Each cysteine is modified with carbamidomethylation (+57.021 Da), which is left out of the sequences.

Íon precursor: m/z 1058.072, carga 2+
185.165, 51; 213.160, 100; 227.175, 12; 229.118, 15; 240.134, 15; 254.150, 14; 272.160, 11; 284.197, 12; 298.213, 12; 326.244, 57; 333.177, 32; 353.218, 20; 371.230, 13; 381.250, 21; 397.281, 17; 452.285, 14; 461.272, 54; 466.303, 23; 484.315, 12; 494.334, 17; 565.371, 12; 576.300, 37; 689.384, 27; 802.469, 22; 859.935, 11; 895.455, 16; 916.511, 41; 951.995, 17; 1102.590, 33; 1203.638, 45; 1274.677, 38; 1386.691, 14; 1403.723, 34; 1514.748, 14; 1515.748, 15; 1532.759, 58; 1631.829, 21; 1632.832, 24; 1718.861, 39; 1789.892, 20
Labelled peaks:
mz,ion
333.177,y3 +GEK
461.272,y4 +K
576.300,y5 +D
689.384,y6 +L
802.469,y7 +L
916.511,y8 +N
1102.590,y9 +W
1203.638,y10 +T
1274.677,y11 +A
1403.723,y12 +E
1532.759,y13 +E
1631.829,y14 +V
1718.861,y15 +S
859.935,y15²⁺
1789.892,y16 +A
895.455,y16²⁺
951.995,y17²⁺ +L
213.160,b2 +VL
326.244,b3 +L
397.281,b4 +A
484.315,b5 +S
1386.691,y12-NH3
1514.748,y13-H2O
1515.748,y13-NH3
466.303,b5-H2O
565.371,b6-H2O
185.165,a2
227.175,internal-LL
229.118,internal-VE
254.150,internal-LAS-H2O
272.160,internal-LAS
298.213,internal-LLA
371.230,internal-LASV
1632.832,y14 isotope
Candidates:
1. VLLASVEEATWNLLDKGEK | confident, 99%
Modified residues: none | Elemental formula: C95H155N23O31 | Cleavages seen: 15 of 18 | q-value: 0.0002 | Stretches of unproven order: V1-L2, G17-K19

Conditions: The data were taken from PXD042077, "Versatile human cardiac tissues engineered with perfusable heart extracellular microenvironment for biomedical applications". Sample organism: Sus scrofa domesticus. Conditions of this sample: material: decellularized heart extracellular matrix hydrogel. enzyme=trypsin. Data were collected with HCD fragmentation on Q Exactive HF.